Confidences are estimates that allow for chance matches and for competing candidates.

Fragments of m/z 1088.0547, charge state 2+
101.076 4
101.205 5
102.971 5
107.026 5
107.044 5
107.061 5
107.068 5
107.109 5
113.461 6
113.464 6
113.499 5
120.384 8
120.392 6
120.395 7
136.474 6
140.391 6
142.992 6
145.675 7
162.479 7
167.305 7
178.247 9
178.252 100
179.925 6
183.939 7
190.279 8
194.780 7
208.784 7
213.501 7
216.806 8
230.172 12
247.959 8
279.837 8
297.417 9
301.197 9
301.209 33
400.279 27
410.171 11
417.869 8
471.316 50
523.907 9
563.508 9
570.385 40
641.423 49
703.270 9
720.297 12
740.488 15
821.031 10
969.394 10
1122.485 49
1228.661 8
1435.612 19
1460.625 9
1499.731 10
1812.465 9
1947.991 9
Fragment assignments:
720.297,y6+
1122.485,y10+
1435.612,y13+
301.209,b1+
400.279,b2+
471.316,b3+
570.385,b4+
641.423,b5+
740.488,b6+
703.270,y6-NH3+
230.172,cleaved tag
Top candidate: [TMT6plex]-AVAVAVPTDAFPSPC[Carbamidomethyl]GAC[Carbamidomethyl]R
P(correct): 0.90
Mods: a TMT 6/10/11-plex tag on the N-terminus, carbamidomethylation on C15 and carbamidomethylation on C18 | Intensity explained: 43% | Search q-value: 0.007 | Protein: Cytidine deaminase (Dhaf_4276, B8FUL1) | Position in protein: 81-99 | Species: Desulfitobacterium hafniense | Precursor neutral mass: 2174.095 Da | Residues whose order the peaks leave open: P7-D9, A10-S13, P14-R19

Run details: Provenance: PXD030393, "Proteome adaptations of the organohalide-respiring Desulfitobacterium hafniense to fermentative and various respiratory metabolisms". Organism: Desulfitobacterium hafniense DCB-2. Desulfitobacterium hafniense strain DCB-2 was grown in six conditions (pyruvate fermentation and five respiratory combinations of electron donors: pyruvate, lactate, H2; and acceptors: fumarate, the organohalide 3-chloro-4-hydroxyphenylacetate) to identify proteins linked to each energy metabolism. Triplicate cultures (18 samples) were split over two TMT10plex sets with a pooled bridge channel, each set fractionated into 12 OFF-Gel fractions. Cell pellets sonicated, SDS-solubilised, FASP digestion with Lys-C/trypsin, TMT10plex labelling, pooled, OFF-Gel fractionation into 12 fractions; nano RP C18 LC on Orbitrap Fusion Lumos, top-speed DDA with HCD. The sample: strain: DCB-2; material: cells; extract: OFF-Gel peptide fraction; fraction: 06. Peptides were produced with trypsin as the protease. Mass spectrometer: Orbitrap Fusion Lumos. Fragmentation method: HCD.